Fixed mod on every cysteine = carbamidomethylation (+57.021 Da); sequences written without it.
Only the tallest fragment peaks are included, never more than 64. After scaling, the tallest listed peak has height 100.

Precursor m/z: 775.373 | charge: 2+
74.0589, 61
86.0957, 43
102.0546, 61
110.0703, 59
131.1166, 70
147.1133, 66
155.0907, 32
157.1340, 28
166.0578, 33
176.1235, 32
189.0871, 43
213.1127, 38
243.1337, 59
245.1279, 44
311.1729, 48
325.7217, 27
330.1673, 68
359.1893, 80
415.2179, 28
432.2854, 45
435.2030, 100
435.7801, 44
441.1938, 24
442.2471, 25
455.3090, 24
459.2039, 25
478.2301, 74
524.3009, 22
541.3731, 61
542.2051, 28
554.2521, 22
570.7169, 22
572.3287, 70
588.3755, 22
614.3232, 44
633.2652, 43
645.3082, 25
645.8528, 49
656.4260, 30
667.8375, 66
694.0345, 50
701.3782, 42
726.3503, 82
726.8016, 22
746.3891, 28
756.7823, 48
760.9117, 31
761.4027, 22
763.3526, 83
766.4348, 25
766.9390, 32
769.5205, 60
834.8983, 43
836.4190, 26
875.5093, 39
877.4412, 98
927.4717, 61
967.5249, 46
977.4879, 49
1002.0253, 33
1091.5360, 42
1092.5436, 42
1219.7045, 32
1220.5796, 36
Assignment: TDLEDVTDLIEMR
Assignment confidence: 0.90
Mods: none; Monoisotopic mass: 1548.7341 Da; Backbone bonds with an ion: 4 of 12; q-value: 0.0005; Measured neutral mass: 1548.731 Da
Interpreted peaks: 435.2030 y3 | 877.4412 y7 | 1091.5360 y9 | 1220.5796 y10 | 330.1673 b3 | 459.2039 b4 | 441.1938 b4-18 | 74.0589 a1 | 189.0871 a2 | 86.0957 imm L/I | 102.0546 imm E | 1092.5436 y9 iso1

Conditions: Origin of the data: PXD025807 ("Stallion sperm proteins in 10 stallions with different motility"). Material from Equus caballus was analysed. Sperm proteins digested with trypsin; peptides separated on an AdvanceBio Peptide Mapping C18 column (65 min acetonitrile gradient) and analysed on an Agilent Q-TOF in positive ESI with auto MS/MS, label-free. Sample conditions: material: spermatozoa; method: reversed-phase UHPLC, positive ESI, Q-TOF, auto MS/MS, label-free. Enzyme used for proteolysis: trypsin. Ions fragmented via CID.